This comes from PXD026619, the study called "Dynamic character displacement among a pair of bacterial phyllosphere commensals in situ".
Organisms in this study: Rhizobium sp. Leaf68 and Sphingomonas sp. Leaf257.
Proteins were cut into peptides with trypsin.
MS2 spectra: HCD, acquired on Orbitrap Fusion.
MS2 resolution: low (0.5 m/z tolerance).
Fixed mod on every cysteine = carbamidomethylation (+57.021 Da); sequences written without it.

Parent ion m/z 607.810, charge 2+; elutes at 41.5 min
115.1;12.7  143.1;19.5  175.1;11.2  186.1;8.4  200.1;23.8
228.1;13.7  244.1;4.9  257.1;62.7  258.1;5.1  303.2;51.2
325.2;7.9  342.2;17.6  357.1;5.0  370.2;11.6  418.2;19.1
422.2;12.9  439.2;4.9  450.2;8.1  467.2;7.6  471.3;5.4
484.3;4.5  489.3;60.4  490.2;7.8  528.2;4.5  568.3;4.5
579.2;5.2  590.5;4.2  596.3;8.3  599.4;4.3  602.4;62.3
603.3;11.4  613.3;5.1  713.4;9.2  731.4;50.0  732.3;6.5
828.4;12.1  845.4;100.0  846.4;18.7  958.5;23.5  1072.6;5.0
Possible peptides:
1. AANLNELADGAR: 99%
Chemical formula: C49H83N17O19; Calculated mass: 1213.6051 Da; Share of listed intensity explained: 86%; Bonds covered: 9 of 11; Protein: Glutamate--tRNA ligase (gltX, A0A147J2A3)
Assignments:
115.1 a2
143.1 b2
175.1 y1
228.1 y2-H2O
257.1 b3
303.2 y3
342.2 a4
370.2 b4
418.2 y4
467.2 b5-NH3
471.3 y5-H2O
484.3 b5
489.3 y5
490.2 y5 M+1
596.3 b6-NH3
602.4 y6
603.3 y6 M+1
613.3 b6
713.4 y7-H2O
731.4 y7
732.3 y7 M+1
828.4 y8-NH3
845.4 y8
846.4 y8 M+1
958.5 y9
1072.6 y10